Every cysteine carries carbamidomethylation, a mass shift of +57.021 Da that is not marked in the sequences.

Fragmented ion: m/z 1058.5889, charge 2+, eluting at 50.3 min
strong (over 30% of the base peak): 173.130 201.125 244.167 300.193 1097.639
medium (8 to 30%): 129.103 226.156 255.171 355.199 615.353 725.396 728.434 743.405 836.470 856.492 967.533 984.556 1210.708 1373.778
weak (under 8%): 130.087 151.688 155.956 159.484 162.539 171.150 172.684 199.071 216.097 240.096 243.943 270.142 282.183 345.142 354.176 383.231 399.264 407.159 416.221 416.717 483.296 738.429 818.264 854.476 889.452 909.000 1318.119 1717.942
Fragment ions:
129.103 y1-H2O
130.087 y1-NH3
173.130 a2
201.125 b2
216.097 int. TN
226.156 y2-H2O
244.167 y2
282.183 b3-H2O
300.193 b3
345.142 int. TNE
355.199 y3-H2O
399.264 b4
407.159 int. NEY
483.296 y4-H2O
615.353 y5
725.396 b7-H2O
728.434 y6
743.405 b7
856.492 y7
909.000 y15++
967.533 y8-NH3
984.556 y8
1097.639 y9
1210.708 y10
1373.778 y11
1717.942 y14
Ranking:
1. SLVVTNEYLLQQLNKEPK, 99%
Molecular formula: C95H158N24O30; Calculated monoisotopic mass: 2115.1576 Da; Mass error: +2.7 ppm; Matched intensity: 81%; Backbone bonds with an ion: 11 of 17; Organism: Homo sapiens; Measured neutral mass: 2115.163 Da; Residues the ladder does not order: S1-L2, T5-E7, N14-E16, P17-K18

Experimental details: The specimen is from Homo sapiens. Enzymatic digestion was performed using trypsin. Dissociation method: HCD.